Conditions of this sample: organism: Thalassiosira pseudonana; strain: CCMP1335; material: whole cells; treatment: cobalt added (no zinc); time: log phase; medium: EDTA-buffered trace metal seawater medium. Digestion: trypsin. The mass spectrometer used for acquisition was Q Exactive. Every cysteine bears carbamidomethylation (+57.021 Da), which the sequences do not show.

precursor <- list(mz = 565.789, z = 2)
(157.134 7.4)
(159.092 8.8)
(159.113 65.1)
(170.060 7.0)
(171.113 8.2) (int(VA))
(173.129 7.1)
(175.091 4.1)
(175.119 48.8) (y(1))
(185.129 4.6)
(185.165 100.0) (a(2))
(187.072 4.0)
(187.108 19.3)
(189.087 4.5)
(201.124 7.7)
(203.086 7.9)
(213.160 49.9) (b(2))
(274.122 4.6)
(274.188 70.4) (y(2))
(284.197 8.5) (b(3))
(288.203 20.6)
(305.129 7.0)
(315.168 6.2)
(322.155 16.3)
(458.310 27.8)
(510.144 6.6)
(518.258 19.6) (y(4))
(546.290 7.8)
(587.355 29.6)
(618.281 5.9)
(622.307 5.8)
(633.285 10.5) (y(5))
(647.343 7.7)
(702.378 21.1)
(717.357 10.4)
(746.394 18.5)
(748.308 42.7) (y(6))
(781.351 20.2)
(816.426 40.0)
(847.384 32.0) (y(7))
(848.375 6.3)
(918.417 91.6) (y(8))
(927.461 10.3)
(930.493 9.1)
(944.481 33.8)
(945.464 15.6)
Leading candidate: LVAVDDEDVR
How sure: firm
Modifications: none
Cleavages seen: 7 of 9
From protein: PDZ domain-containing protein (THAPSDRAFT_25141, B8LCL8)
Residues: 255-264
Measured neutral mass: 1129.563 Da
Stretches of unproven order: L1-V2, E7-D8